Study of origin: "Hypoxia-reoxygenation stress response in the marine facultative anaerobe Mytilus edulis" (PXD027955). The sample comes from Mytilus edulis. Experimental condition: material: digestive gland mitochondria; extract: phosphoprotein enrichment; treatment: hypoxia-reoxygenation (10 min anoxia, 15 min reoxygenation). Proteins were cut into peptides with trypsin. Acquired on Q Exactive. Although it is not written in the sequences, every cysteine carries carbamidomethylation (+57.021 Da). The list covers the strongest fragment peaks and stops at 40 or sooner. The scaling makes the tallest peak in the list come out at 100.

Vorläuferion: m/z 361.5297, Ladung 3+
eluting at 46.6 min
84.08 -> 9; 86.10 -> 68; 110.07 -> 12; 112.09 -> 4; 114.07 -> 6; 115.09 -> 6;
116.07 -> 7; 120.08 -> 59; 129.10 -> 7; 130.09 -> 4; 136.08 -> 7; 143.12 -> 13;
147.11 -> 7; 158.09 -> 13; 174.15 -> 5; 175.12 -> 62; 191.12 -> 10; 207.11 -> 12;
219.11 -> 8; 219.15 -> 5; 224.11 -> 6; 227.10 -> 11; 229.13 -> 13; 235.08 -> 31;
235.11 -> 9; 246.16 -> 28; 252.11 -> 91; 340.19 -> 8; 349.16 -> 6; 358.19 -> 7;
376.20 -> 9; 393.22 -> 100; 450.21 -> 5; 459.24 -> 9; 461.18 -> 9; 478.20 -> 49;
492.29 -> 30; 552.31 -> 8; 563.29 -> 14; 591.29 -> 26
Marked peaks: immonium L/I = 86.10, immonium H = 110.07, immonium R-NH3 = 112.09, immonium F = 120.08, y1-NH3 = 158.09, y1 = 175.12, int(FA-CO) = 191.12, int(FA) = 219.11, a2 = 224.11, int(PE) = 227.10, y2-NH3 = 229.13, b2-NH3 = 235.08, y2 = 246.16, b2 = 252.11, int(PEI) = 340.19, b3 = 349.16, y3-NH3 = 376.20, y3 = 393.22, a4 = 450.21, b4-NH3 = 461.18, b4 = 478.20, y4 = 492.29, a5 = 563.29, b5 = 591.29
Possible identities:
  NHPEIVFAR (0.99)
Modified residues: none
Calculated monoisotopic mass: 1081.5669 Da
Explained intensity: 85%
Cleavages seen: 7 of 8
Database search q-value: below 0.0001